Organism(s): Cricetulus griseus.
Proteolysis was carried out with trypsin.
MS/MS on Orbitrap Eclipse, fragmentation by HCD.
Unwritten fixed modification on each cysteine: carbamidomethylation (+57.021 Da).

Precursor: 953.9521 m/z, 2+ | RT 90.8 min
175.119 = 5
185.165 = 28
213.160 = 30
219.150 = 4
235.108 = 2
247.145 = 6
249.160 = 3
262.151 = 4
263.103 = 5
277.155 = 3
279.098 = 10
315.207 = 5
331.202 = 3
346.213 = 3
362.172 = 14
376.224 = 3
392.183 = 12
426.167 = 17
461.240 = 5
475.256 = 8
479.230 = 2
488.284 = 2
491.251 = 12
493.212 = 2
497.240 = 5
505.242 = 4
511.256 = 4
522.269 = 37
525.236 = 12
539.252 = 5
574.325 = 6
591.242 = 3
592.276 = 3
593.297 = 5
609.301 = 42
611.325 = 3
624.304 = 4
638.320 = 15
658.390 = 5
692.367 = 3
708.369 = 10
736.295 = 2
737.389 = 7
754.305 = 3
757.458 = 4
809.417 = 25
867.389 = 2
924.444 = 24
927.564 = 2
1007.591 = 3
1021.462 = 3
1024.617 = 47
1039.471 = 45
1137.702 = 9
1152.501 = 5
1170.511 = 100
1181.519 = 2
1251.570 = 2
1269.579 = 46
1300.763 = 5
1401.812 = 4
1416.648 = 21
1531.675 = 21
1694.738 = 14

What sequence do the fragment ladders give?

Precursor record: m/z 953.9521 | charge 2+ | neutral mass 1905.890 Da.

y-ion series, C-terminus onward, starting at 19.018 (water plus a proton):
y1 175.119: +156.101 = R
y2 262.151: +87.032 = S
y4 522.269: +260.118 = a gap, perhaps L/I + M(+15.99), or P + Y
y5 609.301: +87.032 = S
y6 708.369: +99.068 = V
y7 809.417: +101.048 = T
y8 924.444: +115.027 = D
y9 1039.471: +115.027 = D
y10 1170.511: +131.040 = M
y11 1269.579: +99.068 = V
y12 1416.648: +147.069 = F
y13 1531.675: +115.027 = D
y14 1694.738: +163.063 = Y
Between the last y ion and the whole peptide (MH+): 212.16 = a gap, perhaps L/I + V

b ladder as read from the N-terminus, with a proton (1.007) as the base:
b2 213.160: +212.153 = a gap, perhaps L/I + V
b3 376.224: +163.064 = Y
b4 491.251: +115.027 = D
b5 638.320: +147.069 = F
b6 737.389: +99.069 = V

These singly charged ions give only part of the sequence: [212.153]YDFVMDDTVS[260.118]SR.

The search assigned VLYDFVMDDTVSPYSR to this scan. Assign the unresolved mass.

Gap 212.153 -> VL (212.152)
Gap 260.118 -> PY (260.116)
Peptide mass: 1905.882 Da (calculated).

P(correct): 0.99
Peak annotations:
1170.511 y10
1269.579 y11
1039.471 y9
609.301 y5
522.269 y4
213.160 b2
185.165 a2
809.417 y7
924.444 y8
1531.675 y13
1416.648 y12
426.167 internal-YDF
638.320 b5
1694.738 y14
362.172 internal-DFV
491.251 b4
525.236 internal-YDFV
392.183 internal-LYD
708.369 y6
279.098 internal-YD
737.389 b6
247.145 internal-FV
539.252 internal-LYDF
175.119 y1
263.103 internal-DF
1152.501 y10-H2O
505.242 y4-NH3
219.150 internal-FV-CO
262.151 y2
592.276 y5-NH3
376.224 b3
249.160 internal-LY-CO
277.155 internal-LY
1021.462 y9-H2O
493.212 internal-DFVM
1251.570 y11-H2O
1181.519 b10-H2O
235.108 internal-DF-CO